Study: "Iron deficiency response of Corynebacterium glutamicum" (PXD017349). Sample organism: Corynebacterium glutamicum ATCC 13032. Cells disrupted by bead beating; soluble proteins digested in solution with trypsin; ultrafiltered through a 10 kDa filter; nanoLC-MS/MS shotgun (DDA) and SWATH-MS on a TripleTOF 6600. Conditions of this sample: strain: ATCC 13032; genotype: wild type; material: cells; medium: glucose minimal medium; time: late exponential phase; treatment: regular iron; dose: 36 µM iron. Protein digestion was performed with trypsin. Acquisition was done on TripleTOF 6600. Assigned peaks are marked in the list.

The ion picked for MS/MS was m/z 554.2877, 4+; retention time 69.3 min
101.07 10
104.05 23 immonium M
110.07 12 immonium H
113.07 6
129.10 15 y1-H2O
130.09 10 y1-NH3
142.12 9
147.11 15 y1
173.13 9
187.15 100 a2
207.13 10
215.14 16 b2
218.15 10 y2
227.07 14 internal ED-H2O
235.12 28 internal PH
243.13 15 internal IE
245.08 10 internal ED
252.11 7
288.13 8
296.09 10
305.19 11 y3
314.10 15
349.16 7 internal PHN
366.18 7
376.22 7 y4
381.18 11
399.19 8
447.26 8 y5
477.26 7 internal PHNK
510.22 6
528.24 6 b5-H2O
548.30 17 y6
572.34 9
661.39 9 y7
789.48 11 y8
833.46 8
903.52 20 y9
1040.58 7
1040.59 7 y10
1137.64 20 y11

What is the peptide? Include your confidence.
TIEDSIVGMMPHNKLTAASAK
Match probability: 99%
Lower-ranked matches: none close

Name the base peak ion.
At m/z 187.15 the ion is a2, which denotes the first 2 residues (TI), charge 1+, minus CO.